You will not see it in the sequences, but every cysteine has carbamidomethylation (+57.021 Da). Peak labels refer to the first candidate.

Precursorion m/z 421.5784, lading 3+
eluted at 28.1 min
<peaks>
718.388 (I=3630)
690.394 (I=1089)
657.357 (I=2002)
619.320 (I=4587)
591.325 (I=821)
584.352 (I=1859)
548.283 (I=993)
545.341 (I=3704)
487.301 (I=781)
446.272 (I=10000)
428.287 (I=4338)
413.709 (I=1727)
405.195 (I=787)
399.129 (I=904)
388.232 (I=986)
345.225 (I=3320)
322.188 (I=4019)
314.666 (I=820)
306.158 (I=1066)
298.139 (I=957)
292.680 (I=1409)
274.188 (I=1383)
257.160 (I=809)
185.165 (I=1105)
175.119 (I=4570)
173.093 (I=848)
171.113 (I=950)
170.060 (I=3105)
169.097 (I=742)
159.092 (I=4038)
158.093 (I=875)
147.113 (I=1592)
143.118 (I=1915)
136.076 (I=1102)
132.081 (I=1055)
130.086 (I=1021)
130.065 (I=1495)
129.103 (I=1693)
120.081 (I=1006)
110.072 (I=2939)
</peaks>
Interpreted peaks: 175.119 y(1) | 274.188 y(2) | 345.225 y(3) | 446.272 y(4) | 545.341 y(5) | 322.188 b(3) | 548.283 b(5) | 619.320 b(6) | 718.388 b(7) | 158.093 y(1)-NH3 | 257.160 y(2)-NH3 | 591.325 a(6) | 690.394 a(7) | 143.118 internal AV-CO | 171.113 internal AV | 173.093 internal TA | 298.139 internal PEA | 306.158 internal AHP | 110.072 H immonium
First choice: LAHPEAVVTAVR
Estimated confidence: 99%
Runners-up: none
Mods: none
Formula: C56H95N17O16
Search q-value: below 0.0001

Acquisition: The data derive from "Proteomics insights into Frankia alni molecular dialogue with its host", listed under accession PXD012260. The analysed material came from Frankia alni ACN14a. Sample details: strain: ACN14a. The digesting enzyme was trypsin. The peptides were measured on Q Exactive.